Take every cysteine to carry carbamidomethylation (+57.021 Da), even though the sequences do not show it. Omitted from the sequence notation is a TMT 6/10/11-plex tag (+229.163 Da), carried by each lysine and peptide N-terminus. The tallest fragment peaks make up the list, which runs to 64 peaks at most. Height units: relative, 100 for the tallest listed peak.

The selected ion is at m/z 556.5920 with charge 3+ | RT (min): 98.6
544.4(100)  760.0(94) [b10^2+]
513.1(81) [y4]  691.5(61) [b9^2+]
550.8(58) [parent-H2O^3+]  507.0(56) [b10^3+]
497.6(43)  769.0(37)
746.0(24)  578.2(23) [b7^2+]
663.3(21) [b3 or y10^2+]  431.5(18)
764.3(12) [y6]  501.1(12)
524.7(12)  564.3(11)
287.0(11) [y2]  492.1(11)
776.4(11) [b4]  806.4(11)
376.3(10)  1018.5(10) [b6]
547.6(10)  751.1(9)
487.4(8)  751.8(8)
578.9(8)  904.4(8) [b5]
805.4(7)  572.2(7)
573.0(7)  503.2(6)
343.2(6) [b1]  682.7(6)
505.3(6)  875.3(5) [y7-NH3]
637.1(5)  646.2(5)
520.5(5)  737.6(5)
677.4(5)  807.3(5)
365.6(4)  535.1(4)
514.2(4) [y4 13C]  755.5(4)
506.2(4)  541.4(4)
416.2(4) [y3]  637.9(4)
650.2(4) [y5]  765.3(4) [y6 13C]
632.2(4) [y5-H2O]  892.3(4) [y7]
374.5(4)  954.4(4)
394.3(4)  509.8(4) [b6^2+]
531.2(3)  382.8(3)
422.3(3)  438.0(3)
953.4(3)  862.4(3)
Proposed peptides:
#1 ICCLQNHPEHM, 99%
Formula: C66[13C]4H111N20[15N]O20S3
Bonds covered: 8 of 10
Source protein: Glycerol-3-phosphate dehydrogenase [NAD(+)], cytoplasmic (Gpd1, O35077)
Organism: Rattus norvegicus
Precursor neutral mass: 1666.754 Da
Stretches of unproven order: C2-L4

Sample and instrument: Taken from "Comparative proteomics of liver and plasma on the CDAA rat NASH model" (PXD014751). Sample: Rattus norvegicus. Experimental condition: strain: Han Wistar (RjHan:WI); time: 12 weeks on diet; diet: CDAA and CSAA animals mixed in one TMT plex. Protein cleavage by trypsin. The fragmentation method was CID, and the measurements were made on Orbitrap Fusion Lumos. Low-resolution MS/MS; allow 0.5 m/z on fragment masses.